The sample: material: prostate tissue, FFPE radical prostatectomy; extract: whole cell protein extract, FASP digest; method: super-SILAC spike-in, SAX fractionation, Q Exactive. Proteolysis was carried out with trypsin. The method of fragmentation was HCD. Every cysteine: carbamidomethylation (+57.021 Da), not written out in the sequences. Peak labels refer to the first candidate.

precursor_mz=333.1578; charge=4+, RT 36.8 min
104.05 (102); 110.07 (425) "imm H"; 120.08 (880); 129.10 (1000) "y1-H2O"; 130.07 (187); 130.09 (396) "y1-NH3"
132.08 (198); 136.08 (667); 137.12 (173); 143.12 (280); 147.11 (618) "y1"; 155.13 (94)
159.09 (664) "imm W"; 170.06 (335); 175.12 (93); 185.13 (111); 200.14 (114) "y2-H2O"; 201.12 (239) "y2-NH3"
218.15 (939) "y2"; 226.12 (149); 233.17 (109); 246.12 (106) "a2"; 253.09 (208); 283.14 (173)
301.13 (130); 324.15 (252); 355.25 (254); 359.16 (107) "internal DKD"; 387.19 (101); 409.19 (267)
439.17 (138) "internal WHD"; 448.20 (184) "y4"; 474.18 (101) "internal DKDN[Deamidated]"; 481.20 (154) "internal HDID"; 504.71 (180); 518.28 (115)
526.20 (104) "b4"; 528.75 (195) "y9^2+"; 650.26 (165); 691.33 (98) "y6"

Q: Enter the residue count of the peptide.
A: Its length is 11 residues.

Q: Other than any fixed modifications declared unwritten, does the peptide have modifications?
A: Yes. Modification(s): deamidation on N9.

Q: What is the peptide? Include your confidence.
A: SWHDIDKDN[Deamidated]AK
Probability: 99%
Competing matches: none

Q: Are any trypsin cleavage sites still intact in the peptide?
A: It contains 1, located after K7.

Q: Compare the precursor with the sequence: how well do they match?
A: The theoretical value, m/z 333.1572, yields a relative error of +1.8 ppm.

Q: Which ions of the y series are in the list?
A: y1, y2, y4, y6 and y9.

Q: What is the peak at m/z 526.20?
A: At m/z 526.20 the ion is b4, which denotes the first 4 residues (SWHD), charge 1+.